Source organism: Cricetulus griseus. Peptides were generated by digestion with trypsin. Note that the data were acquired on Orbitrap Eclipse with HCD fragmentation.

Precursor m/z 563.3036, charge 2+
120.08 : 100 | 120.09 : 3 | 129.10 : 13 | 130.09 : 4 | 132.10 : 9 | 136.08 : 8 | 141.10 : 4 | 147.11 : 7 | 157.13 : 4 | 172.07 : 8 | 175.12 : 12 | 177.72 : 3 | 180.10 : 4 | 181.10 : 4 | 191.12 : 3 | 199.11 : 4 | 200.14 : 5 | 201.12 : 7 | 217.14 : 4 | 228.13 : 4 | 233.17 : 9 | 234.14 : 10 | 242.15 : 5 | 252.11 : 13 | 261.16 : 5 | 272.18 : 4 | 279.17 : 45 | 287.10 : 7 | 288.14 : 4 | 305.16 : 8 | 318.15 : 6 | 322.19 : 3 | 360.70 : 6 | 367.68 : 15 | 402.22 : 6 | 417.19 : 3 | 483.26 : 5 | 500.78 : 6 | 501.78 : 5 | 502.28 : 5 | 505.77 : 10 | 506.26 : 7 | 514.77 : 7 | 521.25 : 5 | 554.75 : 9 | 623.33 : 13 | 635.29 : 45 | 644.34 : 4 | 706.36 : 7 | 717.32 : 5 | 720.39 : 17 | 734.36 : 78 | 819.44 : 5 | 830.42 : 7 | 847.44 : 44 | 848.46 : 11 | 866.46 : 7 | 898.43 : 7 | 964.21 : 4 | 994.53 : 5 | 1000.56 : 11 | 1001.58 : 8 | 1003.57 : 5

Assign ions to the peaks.
* 120.08 = imm F
* 132.10 = y1
* 181.10 = internal PT-H2O
* 199.11 = internal PT
* 252.11 = b2
* 261.16 = y2-H2O
* 279.17 = y2
* 318.15 = b6 2+
* 367.68 = b7 2+
* 521.25 = b5
* 635.29 = b6
* 706.36 = a7
* 717.32 = b7-NH3
* 734.36 = b7
* 819.44 = a8
* 830.42 = b8-NH3
* 847.44 = b8

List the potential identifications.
{"HNPTANVLFL": "99%"}

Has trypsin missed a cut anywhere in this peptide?
The peptide contains none.